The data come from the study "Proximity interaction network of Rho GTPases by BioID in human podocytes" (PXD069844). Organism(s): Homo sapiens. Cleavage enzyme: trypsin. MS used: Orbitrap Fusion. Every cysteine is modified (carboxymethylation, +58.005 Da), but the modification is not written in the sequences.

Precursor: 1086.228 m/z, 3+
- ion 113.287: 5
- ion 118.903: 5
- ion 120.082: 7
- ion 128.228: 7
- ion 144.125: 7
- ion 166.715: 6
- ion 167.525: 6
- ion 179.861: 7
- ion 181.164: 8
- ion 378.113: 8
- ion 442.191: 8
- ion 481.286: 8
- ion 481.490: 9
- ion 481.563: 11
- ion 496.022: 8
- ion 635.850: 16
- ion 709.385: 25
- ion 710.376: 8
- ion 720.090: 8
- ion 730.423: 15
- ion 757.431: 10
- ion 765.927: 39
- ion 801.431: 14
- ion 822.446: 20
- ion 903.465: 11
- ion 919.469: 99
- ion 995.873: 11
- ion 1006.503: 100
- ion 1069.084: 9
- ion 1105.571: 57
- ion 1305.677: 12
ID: LRPLSYPQTDVFLICFSLVSPASFENVR
How sure: 90%
PTMs: only the fixed ones; Molecular formula: C150H230N36O43S; Explained intensity: 69%; Cleavages seen: 9 of 27; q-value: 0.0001; Residues the ladder does not order: L1-Y6, P7-V11, C15-F16, S17-L18, P21-R28
Fragment annotation: 120.082: imm(F) | 635.850: b11 2+ | 709.385: b12 2+ | 730.423: b6 | 765.927: b13 2+ | 822.446: b14 2+ | 919.469: y8 | 1006.503: y9 | 1105.571: y10 | 1305.677: y12